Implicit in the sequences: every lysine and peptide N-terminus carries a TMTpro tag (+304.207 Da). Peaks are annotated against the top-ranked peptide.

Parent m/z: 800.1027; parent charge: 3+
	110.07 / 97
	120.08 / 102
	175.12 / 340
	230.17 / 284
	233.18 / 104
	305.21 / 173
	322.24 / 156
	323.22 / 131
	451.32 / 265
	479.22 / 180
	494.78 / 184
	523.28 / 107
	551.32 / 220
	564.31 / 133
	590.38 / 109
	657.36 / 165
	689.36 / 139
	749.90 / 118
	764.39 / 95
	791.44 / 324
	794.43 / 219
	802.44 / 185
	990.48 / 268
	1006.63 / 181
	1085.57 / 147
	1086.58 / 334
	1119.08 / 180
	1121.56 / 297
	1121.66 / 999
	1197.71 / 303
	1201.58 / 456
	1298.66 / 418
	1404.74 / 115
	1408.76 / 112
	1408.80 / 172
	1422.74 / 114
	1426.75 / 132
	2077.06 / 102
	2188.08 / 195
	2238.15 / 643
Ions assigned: 175.12 = y1+, 564.31 = y4+, 764.39 = y6+, 990.48 = y8+, 1201.58 = y10+, 523.28 = b1+, 1197.71 = b4+, 1408.80 = b6+, 794.43 = prec-NH3+++, 120.08 = Imm-F, 305.21 = intact tag
Possible identities: {"W(diox)LKEPNPEAEELFR": "40%"}
Precursor neutral mass: 2397.286 Da

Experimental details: Species of origin: Mus musculus. Conditions of this sample: strain: C57BL/6J; genotype: wild type; mixed in run: ages 6, 15, 24 and 30 months. Protease: trypsin. Instrument | Orbitrap Fusion Lumos.